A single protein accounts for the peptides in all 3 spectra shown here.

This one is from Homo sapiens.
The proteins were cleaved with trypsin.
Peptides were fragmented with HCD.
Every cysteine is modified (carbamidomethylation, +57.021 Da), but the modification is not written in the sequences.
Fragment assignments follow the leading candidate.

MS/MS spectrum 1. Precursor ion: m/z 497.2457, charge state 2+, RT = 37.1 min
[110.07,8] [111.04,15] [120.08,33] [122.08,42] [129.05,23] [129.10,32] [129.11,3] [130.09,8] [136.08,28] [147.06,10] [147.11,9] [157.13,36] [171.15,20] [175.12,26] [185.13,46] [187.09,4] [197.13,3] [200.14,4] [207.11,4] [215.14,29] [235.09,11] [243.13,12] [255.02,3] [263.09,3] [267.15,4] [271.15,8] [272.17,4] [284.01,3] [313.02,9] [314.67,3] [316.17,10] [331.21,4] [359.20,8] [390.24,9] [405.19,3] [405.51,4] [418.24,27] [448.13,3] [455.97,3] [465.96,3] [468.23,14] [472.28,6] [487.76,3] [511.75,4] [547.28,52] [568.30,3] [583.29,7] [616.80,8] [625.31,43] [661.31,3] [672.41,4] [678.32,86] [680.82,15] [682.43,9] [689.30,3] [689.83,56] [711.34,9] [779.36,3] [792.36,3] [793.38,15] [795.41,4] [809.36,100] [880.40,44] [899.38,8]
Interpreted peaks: y7 809.36, y6 678.32, y5 547.28, b2 185.13, y8 880.40, a2 157.13, y4 418.24, y1 175.12, internal-MM-CO 235.09, b3 316.17, y3 331.21, y7 2+ 405.19, internal-MM 263.09, imm. R 129.11
ID: LAMMESGVR [99%]

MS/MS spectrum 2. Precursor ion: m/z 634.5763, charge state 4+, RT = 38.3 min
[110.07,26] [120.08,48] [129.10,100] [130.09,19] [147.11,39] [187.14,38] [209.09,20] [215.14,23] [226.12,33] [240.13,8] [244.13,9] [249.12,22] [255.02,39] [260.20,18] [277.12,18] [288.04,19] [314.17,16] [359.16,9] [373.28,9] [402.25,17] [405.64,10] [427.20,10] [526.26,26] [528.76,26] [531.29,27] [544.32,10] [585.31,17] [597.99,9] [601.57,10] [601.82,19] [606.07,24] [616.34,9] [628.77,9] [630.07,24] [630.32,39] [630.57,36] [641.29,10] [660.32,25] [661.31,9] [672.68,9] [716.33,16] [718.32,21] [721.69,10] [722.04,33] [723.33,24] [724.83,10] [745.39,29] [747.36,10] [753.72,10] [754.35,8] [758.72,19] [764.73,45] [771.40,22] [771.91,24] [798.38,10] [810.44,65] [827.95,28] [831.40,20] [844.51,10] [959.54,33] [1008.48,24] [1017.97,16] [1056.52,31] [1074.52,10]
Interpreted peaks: y1-H2O 129.10, imm. F 120.08, y19 3+ 764.73, y1 147.11, p-NH3 4+ 630.32, y3 2+ 187.14, p-NH3 4+ isotope 630.57, b2-H2O 226.12, y8 959.54, y14 2+ 827.95, b13 3+ 526.26, imm. H 110.07, p-H2O 4+ 630.07, y13 2+ 771.40, y1-NH3 130.09, y2 260.20, b17 2+ 1017.97, y7 844.51, y9 2+ 544.32, b16 3+ 641.29, b12 2+ 724.83, b2 244.13, y3 373.28, y15 3+ 597.99
ID: DKEFHSHLTSHEKDTEIQLLK [99%]

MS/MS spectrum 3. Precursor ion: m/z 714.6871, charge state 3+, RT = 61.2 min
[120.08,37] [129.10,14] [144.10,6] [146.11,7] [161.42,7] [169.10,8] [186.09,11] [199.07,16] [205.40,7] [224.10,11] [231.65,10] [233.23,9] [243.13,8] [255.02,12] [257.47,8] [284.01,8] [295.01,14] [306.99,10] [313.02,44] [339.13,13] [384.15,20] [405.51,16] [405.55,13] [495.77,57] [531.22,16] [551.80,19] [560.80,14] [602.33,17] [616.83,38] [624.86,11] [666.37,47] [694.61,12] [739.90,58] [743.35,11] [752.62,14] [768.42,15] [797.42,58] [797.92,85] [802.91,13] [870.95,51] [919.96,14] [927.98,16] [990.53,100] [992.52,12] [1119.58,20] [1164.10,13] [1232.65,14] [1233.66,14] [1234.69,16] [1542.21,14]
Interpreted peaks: y8 990.53, y13 2+ isotope 797.92, y12 2+ 739.90, y13 2+ 797.42, y8 2+ 495.77, y14 2+ 870.95, y11 2+ 666.37, y10 2+ 616.83, imm. F 120.08, b4-H2O 384.15, y9 1119.58, y5 602.33, b2-H2O 199.07, y15 2+ 927.98, b5-H2O 531.22, y10 isotope 1233.66, y10 1232.65, internal-AN 186.09, internal-LE 243.13
ID: ESANFDFVLEPYKLENAR [99%]

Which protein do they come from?
Centrosomal protein of 135 kDa (CEP135, Q66GS9).

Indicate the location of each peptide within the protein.
ESANFDFVLEPYKLENAR (60-77), LAMMESGVR (220-228), DKEFHSHLTSHEKDTEIQLLK (1042-1062).

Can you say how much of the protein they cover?
48 of the 1140 residues, or 4%.